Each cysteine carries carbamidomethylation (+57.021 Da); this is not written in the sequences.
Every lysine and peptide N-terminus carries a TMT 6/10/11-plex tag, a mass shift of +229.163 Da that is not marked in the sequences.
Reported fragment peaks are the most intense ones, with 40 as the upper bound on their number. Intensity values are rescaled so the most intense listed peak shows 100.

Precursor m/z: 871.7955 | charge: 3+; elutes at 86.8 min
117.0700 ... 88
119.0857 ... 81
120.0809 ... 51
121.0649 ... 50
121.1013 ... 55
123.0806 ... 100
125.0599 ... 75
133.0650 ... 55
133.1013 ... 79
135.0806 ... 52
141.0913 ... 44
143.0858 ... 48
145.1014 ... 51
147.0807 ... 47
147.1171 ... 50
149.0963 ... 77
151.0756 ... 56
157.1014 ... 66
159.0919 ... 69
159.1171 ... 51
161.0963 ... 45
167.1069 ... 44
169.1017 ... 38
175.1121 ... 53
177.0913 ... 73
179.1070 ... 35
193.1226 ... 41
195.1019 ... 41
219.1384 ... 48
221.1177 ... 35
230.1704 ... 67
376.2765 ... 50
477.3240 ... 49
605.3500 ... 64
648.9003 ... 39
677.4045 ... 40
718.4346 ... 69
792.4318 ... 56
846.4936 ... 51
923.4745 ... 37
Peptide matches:
1. EVFIQTLDDLTWMDAETK | 0.90
Modifications: only the fixed ones
Calculated monoisotopic mass: 2612.3450 Da
Error: +7.5 ppm
Share of listed intensity explained: 27%
Bonds covered: 8 of 17
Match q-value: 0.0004
Source protein: Neprilysin (Mme, Q61391)
Location: 449-466
Species: Mus musculus
Observed mass: 2612.365 Da
Residues whose order the peaks leave open: E1-F3, T6-W12, A15-E16
What each peak is:
- immonium W, 159.0919
- b4, 718.4346
- tag ion, 230.1704
- b3, 605.3500
- y5, 792.4318
- immonium F, 120.0809
- b5, 846.4936
- y1, 376.2765
- y2, 477.3240
- y4, 677.4045
- y6, 923.4745

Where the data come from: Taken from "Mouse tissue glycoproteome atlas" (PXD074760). Organism of origin: Mus musculus. Recorded for this sample: strain: C57BL/6N; material: small intestine; extract: glycopeptide enriched (ZIC-HILIC); sex: 5 male and 5 female mice plus pooled reference in one TMT set. Digestion was done with trypsin. Mass spectrometer: Orbitrap Exploris 240. Fragmentation method: HCD.